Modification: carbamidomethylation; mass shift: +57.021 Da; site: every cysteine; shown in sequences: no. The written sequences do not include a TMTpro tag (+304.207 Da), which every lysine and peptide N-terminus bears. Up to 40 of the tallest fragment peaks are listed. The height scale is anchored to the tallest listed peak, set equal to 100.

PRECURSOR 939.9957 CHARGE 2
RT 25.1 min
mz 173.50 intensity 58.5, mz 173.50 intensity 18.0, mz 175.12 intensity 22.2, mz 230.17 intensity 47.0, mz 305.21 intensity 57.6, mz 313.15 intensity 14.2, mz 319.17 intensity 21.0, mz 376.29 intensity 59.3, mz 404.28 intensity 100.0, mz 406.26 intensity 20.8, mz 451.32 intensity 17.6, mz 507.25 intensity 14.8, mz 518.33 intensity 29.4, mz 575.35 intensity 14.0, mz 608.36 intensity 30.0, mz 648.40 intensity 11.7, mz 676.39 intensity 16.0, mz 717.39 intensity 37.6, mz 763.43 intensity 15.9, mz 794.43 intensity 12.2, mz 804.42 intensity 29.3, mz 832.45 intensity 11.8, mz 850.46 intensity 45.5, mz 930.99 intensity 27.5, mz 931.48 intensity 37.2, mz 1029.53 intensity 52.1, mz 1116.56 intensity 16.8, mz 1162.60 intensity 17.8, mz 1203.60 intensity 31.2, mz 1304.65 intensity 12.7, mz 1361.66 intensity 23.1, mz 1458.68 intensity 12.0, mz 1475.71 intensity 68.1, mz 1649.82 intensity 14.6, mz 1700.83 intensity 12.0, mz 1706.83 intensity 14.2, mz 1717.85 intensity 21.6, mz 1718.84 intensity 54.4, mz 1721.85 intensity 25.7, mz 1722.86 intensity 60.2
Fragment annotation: y1 175.12, y3 319.17, y5 507.25, y7 717.39, y8 804.42, y10 1029.53, y11 1116.56, y12 1203.60, y13 1304.65, y14 1361.66, y15 1475.71, b1 404.28, b2 518.33, b3 575.35, b4 676.39, b5 763.43, b6 850.46, b9 1162.60, y15-NH3 1458.68, b6-H2O 832.45, a1 376.29, a4 648.40, precursor-H2O++ 930.99, precursor-NH3++ 931.48, int SPQ 313.15, whole tag 305.21
Likeliest peptide: VNGTSSPQSPLSTSGR
P(correct): 99%
Calculated monoisotopic mass: 1877.9768 Da; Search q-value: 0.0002; Taxon: Rattus norvegicus; Stretches of unproven order: P7-Q8, P10-L11, S12-T13, S14-G15

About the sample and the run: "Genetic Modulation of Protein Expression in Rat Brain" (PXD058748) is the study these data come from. The sample was prepared from Rattus norvegicus. Sample conditions: material: whole brain. Cleavage enzyme: trypsin. The spectra come from Orbitrap Fusion, and fragmentation was by HCD.